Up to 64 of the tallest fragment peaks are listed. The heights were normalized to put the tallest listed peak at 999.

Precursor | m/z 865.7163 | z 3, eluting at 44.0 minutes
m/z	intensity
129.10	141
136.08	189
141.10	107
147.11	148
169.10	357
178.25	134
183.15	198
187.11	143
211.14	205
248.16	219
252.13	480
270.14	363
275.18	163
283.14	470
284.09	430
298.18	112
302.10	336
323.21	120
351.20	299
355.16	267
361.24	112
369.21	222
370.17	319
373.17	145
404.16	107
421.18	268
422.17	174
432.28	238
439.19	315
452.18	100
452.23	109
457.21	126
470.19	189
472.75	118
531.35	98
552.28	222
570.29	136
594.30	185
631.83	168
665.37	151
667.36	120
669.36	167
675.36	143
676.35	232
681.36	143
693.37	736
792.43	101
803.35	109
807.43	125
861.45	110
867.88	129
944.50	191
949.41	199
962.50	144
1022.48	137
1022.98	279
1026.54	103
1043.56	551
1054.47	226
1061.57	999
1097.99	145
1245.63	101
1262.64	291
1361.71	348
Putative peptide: EGDVSPLYEC[Carbamidomethyl]GDN[Ammonia-loss]DHFM[Oxidation]VVALTK [65%]; alternatively none of these [35%]
Observed mass: 2594.127 Da
Fragment matches: 129.10 -> y1-H2O; 136.08 -> imm. Y; 147.11 -> y1; 248.16 -> y2; 284.09 -> b3-H2O; 298.18 -> int SPL; 302.10 -> b3; 361.24 -> y3; 432.28 -> y4; 470.19 -> b5-H2O; 531.35 -> y5; 803.35 -> y14++; 867.88 -> y15++; 949.41 -> y16++; 1022.48 -> y18-CH4SO++; 1022.98 -> y18-CH4SO++ 13C; 1043.56 -> y9-H2O; 1054.47 -> y18++; 1061.57 -> y9; 1097.99 -> y19++

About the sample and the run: The biological source of the sample is Prevotella intermedia ATCC 25611 = DSM 20706. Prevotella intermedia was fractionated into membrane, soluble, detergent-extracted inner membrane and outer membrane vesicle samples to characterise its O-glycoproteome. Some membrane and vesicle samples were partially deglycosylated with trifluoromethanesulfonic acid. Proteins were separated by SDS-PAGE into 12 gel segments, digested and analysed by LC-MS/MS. Recorded for this sample: strain: ATCC 25611. For digestion, trypsin was used. Measurements were performed with Orbitrap Fusion Lumos as the instrument.